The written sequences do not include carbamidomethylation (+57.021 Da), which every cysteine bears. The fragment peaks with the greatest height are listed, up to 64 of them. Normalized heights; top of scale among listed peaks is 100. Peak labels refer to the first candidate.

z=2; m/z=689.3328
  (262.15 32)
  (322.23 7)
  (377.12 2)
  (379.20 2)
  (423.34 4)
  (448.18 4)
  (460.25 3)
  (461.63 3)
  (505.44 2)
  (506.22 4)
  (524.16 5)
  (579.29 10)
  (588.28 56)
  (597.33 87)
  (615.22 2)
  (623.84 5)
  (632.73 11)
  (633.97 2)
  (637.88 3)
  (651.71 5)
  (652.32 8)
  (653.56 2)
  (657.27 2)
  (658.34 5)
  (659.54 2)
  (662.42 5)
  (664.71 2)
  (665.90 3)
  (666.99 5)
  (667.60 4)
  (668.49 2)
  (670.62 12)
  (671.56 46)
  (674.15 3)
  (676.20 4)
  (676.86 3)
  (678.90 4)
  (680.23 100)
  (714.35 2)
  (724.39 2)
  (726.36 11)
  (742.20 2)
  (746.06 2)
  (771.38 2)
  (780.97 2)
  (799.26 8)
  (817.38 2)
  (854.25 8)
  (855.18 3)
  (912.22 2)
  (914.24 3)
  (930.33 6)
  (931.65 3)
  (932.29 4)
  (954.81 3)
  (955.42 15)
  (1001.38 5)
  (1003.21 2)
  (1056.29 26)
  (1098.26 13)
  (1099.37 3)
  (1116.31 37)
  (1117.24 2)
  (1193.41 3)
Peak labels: 262.15 [y2], 377.12 [y3], 448.18 [y4], 579.29 [y5], 726.36 [y6], 854.25 [y7], 955.42 [y8], 1056.29 [y9], 1193.41 [y10], 597.33 [y10^2], 632.73 [y11^2], 322.23 [b3], 524.16 [b5], 652.32 [b6], 799.26 [b7], 930.33 [b8], 1001.38 [b9], 1116.31 [b10], 588.28 [y10-H2O^2], 506.22 [b5-H2O], 912.22 [b8-H2O], 1098.26 [b10-H2O], 680.23 [precursor-H2O^2], 855.18 [y7+i], 1117.24 [b10+i]
Sequence: LAHTTQFMADSR 99%
Mods: none
Monoisotopic mass: 1376.6507 Da
Share of listed intensity explained: 74%
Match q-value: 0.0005
Observed mass: 1376.651 Da
Residues whose order the peaks leave open: S11-R12

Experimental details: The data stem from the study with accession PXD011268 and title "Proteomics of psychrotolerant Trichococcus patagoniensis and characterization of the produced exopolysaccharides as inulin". The biological source of the sample is Trichococcus patagoniensis. The sample: strain: DSM 18806T; material: cells; treatment: growth at 30 °C; extract: French press lysate, in-gel tryptic digest; fraction: gel slice a. Protein digestion was performed with trypsin. Recorded with CID fragmentation (instrument: LTQ Orbitrap). Fragment tolerance: 0.5 m/z.